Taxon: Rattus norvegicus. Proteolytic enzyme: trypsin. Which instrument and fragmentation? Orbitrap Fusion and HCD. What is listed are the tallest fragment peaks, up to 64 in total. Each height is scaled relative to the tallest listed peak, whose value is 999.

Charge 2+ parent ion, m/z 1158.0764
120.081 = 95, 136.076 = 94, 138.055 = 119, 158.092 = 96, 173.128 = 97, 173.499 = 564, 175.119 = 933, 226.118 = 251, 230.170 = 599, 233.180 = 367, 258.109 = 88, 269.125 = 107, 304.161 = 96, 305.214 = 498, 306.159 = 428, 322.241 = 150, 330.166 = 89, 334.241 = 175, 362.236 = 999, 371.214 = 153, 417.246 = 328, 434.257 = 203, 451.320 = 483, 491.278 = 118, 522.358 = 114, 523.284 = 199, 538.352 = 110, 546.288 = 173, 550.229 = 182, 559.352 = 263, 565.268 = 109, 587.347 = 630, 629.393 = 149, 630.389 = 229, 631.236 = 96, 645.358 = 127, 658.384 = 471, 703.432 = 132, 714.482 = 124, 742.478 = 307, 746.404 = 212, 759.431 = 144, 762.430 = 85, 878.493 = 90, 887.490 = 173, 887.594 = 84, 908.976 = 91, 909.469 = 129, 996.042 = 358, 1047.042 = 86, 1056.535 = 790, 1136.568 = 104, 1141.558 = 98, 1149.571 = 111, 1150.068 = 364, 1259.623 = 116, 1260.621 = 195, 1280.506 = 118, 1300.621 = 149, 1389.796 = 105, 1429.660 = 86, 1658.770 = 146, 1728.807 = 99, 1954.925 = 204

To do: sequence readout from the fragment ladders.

From precursor m/z 1158.0764 and charge 2+, the neutral mass comes to 2314.138 Da.

y ions read from the C-terminal end; the starting point is water plus a proton (19.018):
y1 175.119: +156.101 = R
y2 304.161: +129.042 = E
y3 417.246: +113.085 = L/I
y4 546.288: +129.042 = E
y5 645.358: +99.070 = V
y6 746.404: +101.046 = T
y7 909.469: +163.065 = Y
y8 1056.535: +147.066 = F
y(n) 1728.807: +672.272 = a gap that this step does not resolve
What remains between the final y ion and the whole peptide (MH+)? 586.34 = a gap that this step does not resolve

b fragments, read from the N-terminus, starting with one proton (1.007):
b1 362.236: +361.229 = G with the terminal +304.21
b3 587.347: +225.111 = a gap that fits P + Q (order open)
b4 658.384: +71.037 = A
b5 759.431: +101.047 = T
b6 887.490: +128.059 = Q
b(n) 1259.623: +372.133 = a gap that this step does not resolve

Combined: [TMTpro]-G[gap 225.111]ATQ[gap 372.133]FYTVELER. These steps give only the mass of each gap. L stands for leucine or isoleucine, which have the same mass.

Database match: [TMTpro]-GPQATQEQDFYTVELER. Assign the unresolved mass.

225.111 = PQ (calculated 225.111)
372.133 = EQD (calculated 372.128)
Peptide mass: 2314.140 Da (calculated).

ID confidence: high
Annotation: imm. F = 120.08; imm. Y = 136.08; y(1)-NH3 = 158.09; y(1) = 175.12; internal PQ = 226.12; internal QE = 258.11; y(2) = 304.16; tag ion = 305.21; internal TVE = 330.17; a(1) = 334.24; b(1) = 362.24; y(3) = 417.25; y(4) = 546.29; a(3) = 559.35; b(3) = 587.35; a(4) = 630.39; y(5) = 645.36; b(4) = 658.38; y(6) = 746.40; b(5) = 759.43; b(6) = 887.49; y(7) = 909.47; y(8) = 1056.54; precursor-NH3(2+) = 1149.57; b(9) = 1259.62; y(14) = 1728.81